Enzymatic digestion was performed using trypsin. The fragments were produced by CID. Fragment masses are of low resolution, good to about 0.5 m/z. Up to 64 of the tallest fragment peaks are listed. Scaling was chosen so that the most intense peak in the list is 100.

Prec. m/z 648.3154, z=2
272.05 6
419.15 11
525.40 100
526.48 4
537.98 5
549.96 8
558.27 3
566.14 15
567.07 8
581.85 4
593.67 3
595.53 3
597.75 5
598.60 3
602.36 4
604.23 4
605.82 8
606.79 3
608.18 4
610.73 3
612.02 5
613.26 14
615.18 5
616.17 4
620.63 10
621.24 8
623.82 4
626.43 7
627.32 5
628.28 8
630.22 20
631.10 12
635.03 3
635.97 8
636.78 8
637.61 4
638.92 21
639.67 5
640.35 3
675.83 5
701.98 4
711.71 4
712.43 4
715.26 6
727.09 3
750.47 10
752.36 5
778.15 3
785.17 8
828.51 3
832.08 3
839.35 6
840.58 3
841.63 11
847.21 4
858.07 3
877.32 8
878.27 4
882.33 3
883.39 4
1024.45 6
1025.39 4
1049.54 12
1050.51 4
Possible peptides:
* DMPLSWFFPR, 0.99
PTMs: none
Molecular formula: C63H86N14O14S
Error: -0.5 ppm
Bond coverage: 6 of 9
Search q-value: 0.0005
Neutral mass: 1294.616 Da
Residues the ladder does not order: D1-M2, P3-L4, P9-R10
Labelled peaks: 272.05 y2; 419.15 y3; 525.40 y8^2; 566.14 y4; 752.36 y5; 839.35 y6; 877.32 b7; 878.27 b7 13C; 1024.45 b8; 1025.39 b8 13C; 1049.54 y8; 1050.51 y8 13C